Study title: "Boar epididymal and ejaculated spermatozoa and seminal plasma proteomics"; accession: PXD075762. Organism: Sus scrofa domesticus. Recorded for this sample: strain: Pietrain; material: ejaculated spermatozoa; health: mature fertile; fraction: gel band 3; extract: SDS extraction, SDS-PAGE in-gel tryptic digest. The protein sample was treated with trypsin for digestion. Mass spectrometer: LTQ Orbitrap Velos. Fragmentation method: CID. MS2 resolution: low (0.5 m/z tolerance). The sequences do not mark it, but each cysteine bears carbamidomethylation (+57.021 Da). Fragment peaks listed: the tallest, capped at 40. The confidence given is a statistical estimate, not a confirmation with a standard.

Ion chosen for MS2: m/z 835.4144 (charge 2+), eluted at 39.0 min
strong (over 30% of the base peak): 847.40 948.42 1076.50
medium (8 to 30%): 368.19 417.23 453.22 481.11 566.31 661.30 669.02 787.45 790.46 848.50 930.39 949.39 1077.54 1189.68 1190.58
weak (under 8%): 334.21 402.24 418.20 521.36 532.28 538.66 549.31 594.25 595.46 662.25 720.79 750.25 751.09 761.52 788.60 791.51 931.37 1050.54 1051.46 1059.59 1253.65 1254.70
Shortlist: {"LGYFLKTGEEDNQR": "99%"}
Chemical formula: C73H112N20O25; Calculated mass: 1668.8107 Da; Matched intensity: 83%; Bond coverage: 9 of 13; Precursor neutral mass: 1668.814 Da; Stretches of unproven order: L1-Y3, N12-R14
What each peak is: 334.21 b3; 417.23 y3; 418.20 y3 M+1; 453.22 a4; 481.11 b4; 532.28 y4; 566.31 a5; 594.25 b5; 661.30 y5; 662.25 y5 M+1; 669.02 y11 2+; 790.46 y6; 791.51 y6 M+1; 847.40 y7; 848.50 y7 M+1; 930.39 y8-H2O; 948.42 y8; 949.39 y8 M+1; 1059.59 y9-NH3; 1076.50 y9; 1077.54 y9 M+1; 1189.68 y10; 1190.58 y10 M+1; 1253.65 b11; 1254.70 b11 M+1